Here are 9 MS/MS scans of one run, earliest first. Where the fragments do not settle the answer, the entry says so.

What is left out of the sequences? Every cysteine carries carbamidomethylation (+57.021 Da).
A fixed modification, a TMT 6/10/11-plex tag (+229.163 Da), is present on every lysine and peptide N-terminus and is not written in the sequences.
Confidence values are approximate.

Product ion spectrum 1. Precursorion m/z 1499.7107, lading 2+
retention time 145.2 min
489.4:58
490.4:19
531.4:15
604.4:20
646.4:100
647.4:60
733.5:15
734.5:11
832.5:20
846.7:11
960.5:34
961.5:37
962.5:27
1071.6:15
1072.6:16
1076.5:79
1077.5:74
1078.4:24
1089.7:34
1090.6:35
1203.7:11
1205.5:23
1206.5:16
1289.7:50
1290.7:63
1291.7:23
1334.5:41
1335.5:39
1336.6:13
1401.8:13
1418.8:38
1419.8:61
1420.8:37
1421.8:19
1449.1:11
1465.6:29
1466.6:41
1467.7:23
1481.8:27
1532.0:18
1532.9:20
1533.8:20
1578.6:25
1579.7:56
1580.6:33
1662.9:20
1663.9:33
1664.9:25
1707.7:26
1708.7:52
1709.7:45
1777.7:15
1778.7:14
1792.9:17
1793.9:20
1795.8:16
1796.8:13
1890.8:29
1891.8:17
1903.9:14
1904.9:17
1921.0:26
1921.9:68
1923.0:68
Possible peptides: {"ATEDGEEDEEMIESIENLEDLK isolated at M+2": "50%", "ATEDGEEDEEMIESIEN(deam)LEDLK isolated at M+1": "50%"}
The extra dalton could be deamidation or an isotope peak.
Assignments, assuming the first: b4+ 646.4 | b8+ 1076.5 | y2+ 489.4 | y9+ 1289.7 | b10+ 1334.5 | b10+ 13C 1335.5 | y10+ 1418.8 | b7+ 961.5 | y6+ 960.5 | y7+ 1089.7 | b11+ 1465.6 | b7+ 13C 962.5 | b13+ 1707.7 | y14+ 1921.0 | b12+ 1578.6 | b9+ 1205.5 | y11+ 13C 1532.9 | y3+ 604.4 | b6+ 832.5 | y12+ 1662.9 | y2+ 13C 490.4 | y11+ 1532.0 | b9+ 13C 1206.5 | y7-NH3+ 1072.6 | y7-H2O+ 1071.6 | b3+ 531.4 | y4+ 733.5 | y10-NH3+ 1401.8 | y5+ 846.7

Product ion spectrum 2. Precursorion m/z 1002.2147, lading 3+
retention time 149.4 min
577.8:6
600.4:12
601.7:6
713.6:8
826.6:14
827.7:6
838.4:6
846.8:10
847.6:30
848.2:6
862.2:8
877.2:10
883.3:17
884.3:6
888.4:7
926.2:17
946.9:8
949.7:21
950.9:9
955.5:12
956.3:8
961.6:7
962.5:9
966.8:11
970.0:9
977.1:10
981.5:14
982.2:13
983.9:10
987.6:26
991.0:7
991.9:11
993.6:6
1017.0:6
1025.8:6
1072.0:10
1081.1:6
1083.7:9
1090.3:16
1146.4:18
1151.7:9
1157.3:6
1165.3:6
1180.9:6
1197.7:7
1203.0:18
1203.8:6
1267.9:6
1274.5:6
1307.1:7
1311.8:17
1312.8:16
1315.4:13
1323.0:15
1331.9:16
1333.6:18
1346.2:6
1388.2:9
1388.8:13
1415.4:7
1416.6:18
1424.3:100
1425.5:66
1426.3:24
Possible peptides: {"IQEIIEQLDVTTSEYEKEK, carrying a sodium ion in place of a proton (+21.982 Da) at an undetermined site": "90%"}
Assignments: y15++ 1146.4 | b9+ 1333.6 | y16++ 1203.0 | b14++ 926.2 | y14++ 1090.3 | y18++ 1331.9 | b5+ 826.6 | b18++ 1315.4 | b3+ 600.4 | b6+ 955.5 | b16++ 1072.0 | b7+ 1083.7 | b4+ 713.6 | y18+++ 888.4 | y12++ 961.6 | y13++ 1025.8 | y17++ 1267.9 | y14-H2O++ 1081.1 | b5+ 13C 827.7

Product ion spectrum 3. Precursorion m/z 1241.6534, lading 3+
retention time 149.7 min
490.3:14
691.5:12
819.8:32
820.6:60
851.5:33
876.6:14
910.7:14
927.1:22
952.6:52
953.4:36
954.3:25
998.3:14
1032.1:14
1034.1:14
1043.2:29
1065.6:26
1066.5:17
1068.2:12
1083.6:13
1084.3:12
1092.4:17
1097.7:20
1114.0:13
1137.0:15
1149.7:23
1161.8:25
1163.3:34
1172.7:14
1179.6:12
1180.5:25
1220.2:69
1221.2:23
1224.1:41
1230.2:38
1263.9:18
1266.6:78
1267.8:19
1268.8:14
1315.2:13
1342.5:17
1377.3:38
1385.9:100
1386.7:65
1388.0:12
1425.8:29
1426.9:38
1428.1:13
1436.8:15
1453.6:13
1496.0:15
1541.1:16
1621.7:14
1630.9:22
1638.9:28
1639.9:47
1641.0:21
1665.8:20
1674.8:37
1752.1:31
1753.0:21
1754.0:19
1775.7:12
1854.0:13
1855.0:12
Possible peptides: {"ILVN(deam)QLSVDDVNVLTCATGTLSNLTCNNSK": "35%", "ILVNQLSVDDVN(deam)VLTCATGTLSNLTCNNSK": "30%", "ILVNQ(deam)LSVDDVNVLTCATGTLSNLTCNNSK": "15%"}
Same sequence; the site is what is uncertain.
Assignments, assuming the first: y9+ 1266.6 | b21-H2O++ 1220.2 | y6+ 952.6 | b13+ 1639.9 | b24-H2O++ 1377.3 | b11+ 1426.9 | b29++ 1674.8 | y6+ 13C 953.4 | y5+ 851.5 | b17++ 1043.2 | y13+ 1638.9 | y7+ 1065.6 | b28++ 1630.9 | b13+ 13C 1641.0 | b8+ 1097.7 | y9+ 13C 1267.8 | b22-H2O++ 1263.9 | y7+ 13C 1066.5 | y18++ 1092.4 | b25++ 1436.8 | b20++ 1172.7 | b15+ 1854.0 | b15+ 13C 1855.0 | y8+ 1179.6 | y4+ 691.5

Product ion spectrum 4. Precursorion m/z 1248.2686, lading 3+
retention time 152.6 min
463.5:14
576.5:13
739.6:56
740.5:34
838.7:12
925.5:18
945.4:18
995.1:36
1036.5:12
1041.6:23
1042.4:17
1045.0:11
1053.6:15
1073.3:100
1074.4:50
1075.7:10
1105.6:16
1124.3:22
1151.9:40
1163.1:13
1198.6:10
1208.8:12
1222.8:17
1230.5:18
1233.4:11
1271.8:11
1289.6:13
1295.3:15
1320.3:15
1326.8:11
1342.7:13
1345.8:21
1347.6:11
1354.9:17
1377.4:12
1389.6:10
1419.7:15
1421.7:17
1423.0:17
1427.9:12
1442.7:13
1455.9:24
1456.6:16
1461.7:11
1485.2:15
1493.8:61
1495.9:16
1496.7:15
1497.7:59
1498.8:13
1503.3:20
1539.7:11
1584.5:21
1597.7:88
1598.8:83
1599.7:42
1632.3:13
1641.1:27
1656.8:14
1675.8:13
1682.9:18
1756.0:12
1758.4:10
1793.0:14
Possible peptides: {"AMFESQSEDELTPFDMSIQ(deam)CIQSVYISK": "80%", "AMFESQ(deam)SEDELTPFDMSIQCIQSVYISK": "5%"}
Same sequence; the site is what is uncertain.
Assignments, assuming the first: y16++ 1073.3 | b12+ 1597.7 | b12+ 13C 1598.8 | b24-H2O++ 1493.8 | y4+ 739.6 | y4+ 13C 740.5 | b26++ 1641.1 | y10+ 1455.9 | y17++ 1124.3 | b21++ 1345.8 | b25++ 1584.5 | y6+ 925.5 | y7+ 1053.6 | y2+ or y6++ 463.5 | y26++ 1656.8 | y3+ 576.5 | y7-NH3+ 1036.5 | y5+ 838.7 | y9+ 1326.8

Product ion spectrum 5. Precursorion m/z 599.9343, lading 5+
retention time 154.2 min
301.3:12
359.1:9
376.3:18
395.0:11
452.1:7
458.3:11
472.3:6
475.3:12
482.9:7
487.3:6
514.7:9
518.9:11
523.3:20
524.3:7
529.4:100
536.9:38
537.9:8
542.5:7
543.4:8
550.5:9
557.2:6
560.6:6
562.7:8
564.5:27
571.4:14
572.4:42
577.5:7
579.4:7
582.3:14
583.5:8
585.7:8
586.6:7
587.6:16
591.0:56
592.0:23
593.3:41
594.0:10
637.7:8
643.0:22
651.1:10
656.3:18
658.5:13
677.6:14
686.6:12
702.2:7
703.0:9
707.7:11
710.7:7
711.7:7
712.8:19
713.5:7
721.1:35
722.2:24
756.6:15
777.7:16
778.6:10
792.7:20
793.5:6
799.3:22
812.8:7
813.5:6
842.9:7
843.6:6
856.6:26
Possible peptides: unassigned

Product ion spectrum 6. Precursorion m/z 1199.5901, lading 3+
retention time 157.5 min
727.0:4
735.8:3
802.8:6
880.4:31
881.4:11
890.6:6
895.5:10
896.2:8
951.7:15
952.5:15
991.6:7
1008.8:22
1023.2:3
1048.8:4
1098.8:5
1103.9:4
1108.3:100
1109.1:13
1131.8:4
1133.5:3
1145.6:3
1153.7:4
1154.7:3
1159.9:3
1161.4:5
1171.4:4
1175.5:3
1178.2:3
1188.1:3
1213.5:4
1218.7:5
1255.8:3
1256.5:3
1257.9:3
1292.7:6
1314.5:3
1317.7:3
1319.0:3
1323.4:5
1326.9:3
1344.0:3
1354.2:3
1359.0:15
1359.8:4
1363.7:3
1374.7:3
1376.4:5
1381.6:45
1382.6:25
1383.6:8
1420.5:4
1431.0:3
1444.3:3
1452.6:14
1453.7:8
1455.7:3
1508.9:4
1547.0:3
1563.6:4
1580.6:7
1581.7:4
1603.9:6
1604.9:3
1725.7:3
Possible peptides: {"FSLEALTGPDTELWLIQAPADFAPECFN(deam)GR isolated at M+1": "60%"}
Assignments: b18++ 1108.3 | y12+ 1381.6 | y7+ 880.4 | y12+ 13C 1382.6 | b16++ 1008.8 | b23++ 1359.0 | y13+ 1452.6 | y7+ 13C 881.4 | y13+ 13C 1453.7 | b7+ 991.6 | b6+ 890.6 | b13+ 1603.9 | b22++ 1323.4 | b8+ 1048.8 | y10+ 1213.5 | y12-H2O+ 1363.7 | b9+ 1145.6 | b13+ 13C 1604.9

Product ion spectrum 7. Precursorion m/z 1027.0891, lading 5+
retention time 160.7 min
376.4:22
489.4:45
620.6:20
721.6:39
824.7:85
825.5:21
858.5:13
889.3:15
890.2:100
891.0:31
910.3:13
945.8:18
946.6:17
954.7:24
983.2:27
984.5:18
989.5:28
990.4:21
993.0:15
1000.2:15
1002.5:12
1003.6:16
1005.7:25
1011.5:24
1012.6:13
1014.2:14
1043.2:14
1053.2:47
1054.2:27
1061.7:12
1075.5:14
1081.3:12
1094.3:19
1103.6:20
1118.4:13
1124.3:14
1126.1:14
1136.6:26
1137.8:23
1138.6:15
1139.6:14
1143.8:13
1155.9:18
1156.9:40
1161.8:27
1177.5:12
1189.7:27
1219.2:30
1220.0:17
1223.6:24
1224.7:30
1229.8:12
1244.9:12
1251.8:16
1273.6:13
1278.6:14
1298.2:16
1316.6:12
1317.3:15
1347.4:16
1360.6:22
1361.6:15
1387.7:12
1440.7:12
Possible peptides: {"AWWANMFSYDNYEGSAPNLFVWNDMNEPSVFNGPEVTMLK isolated at M+2": "50%", "AWWANMFSYDNYEGSAPN(deam)LFVWNDMNEPSVFNGPEVTMLK isolated at M+1": "20%", "AWWANMFSYDN(deam)YEGSAPNLFVWNDMNEPSVFNGPEVTMLK isolated at M+1": "10%"}
The extra dalton could be deamidation or an isotope peak.
Assignments, assuming the first: b12++ 890.2 | y13++ 824.7 | y2+ 489.4 | y4+ 721.6 | y19++ 1219.2 | b6+ 989.5 | b7+ 1136.6 | y16++ 1011.5 | b8+ 1223.6 | b7+ 13C 1137.8 | y1+ 376.4 | b6+ 13C 990.4 | y8+ 1103.6 | y3+ 620.6 | b21++ 1347.4 | y18++ 1126.1 | b5+ 858.5

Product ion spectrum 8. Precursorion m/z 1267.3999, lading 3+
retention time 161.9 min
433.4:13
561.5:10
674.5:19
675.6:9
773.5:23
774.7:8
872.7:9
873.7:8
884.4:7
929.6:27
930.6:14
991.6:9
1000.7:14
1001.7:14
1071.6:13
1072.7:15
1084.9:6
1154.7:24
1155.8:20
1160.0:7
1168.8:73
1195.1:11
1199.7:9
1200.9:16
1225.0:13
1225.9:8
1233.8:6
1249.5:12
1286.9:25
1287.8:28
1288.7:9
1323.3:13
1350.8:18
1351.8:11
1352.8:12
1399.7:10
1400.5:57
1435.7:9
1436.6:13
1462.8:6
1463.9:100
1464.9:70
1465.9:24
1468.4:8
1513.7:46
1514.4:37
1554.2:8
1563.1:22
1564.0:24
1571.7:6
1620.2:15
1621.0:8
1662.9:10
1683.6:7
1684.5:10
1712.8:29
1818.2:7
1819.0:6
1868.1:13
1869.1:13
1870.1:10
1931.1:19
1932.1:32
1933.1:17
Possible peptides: {"GSGLLGSQPQPVIPASVIPEELISQAQ(deam)VVLQGK isolated at M+1": "50%", "GSGLLGSQPQPVIPASVIPEELISQ(deam)AQVVLQGK isolated at M+1": "15%", "GSGLLGSQPQPVIPASVIPEELISQAQVVLQGK isolated at M+2": "15%"}
The extra dalton could be deamidation or an isotope peak.
Assignments, assuming the first: b13+ 1463.9 | y20++ 1168.8 | b13+ 13C 1464.9 | b28++ or y12+ 1513.7 | b32++ 1712.8 | y10+ 1287.8 | b8+ 929.6 | b10+ 1154.7 | y5+ 773.5 | y28-H2O++ or b29++ 1563.1 | b10+ 13C 1155.8 | b18+ 1931.1 | y4+ 674.5 | b12+ 1350.8 | y9+ 1200.9 | y8+ 1072.7 | b30++ 1620.2 | b8+ 13C 930.6 | y2+ 433.4 | y23++ 1323.3 | b12+ 13C 1351.8 | b26++ 1399.7 | y3+ 561.5 | y4+ 13C 675.6 | y25++ or a13+ 1435.7 | y6+ 872.7 | y10+ 13C 1288.7 | y16++ 991.6 | y5+ 13C 774.7 | y20-H2O++ 1160.0 | b17+ 1818.2 | b11-H2O+ 1233.8 | b17+ 13C 1819.0 | y18++ 1084.9 | y28++ 1571.7

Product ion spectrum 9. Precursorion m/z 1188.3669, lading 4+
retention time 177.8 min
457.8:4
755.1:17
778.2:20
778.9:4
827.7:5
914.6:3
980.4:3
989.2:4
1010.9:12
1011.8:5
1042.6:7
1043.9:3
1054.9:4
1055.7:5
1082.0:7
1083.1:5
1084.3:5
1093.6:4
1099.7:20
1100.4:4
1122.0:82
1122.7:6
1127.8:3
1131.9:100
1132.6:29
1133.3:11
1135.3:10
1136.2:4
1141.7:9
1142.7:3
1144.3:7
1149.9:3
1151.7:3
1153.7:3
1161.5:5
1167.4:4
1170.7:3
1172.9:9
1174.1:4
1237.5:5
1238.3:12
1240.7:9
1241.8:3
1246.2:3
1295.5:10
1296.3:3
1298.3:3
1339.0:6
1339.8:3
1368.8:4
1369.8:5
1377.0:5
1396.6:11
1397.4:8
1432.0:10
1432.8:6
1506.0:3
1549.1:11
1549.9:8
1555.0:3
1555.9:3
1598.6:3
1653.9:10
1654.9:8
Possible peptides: {"GSTPEAAAQVVQWVSFADSDIVPPASTWVFPTLGIMHHNK isolated at M+1": "80%"}
Assignments: y18++ 1131.9 | y28-H2O+++ 1122.0 | b13++ 778.2 | y23++ 1396.6 | y26++ 1549.1 | y21++ 1295.5 | b14+ 1653.9 | y24++ 1432.0 | b10+ 1141.7 | b11+ 1240.7 | b14+ 13C 1654.9 | b9+ 1042.6 | y22++ 1339.0 | y10+ 1377.0 | b12+ 1368.8 | b8+ 914.6 | b13+ 1555.0 | b13+ 13C 1555.9 | b10+ 13C 1142.7 | b11+ 13C 1241.8 | y27++ 1598.6

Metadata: Taxon: Homo sapiens. The protein sample was treated with trypsin for digestion. Spectra were recorded on Orbitrap Fusion Lumos using CID fragmentation. MS2 resolution: low (0.5 m/z tolerance).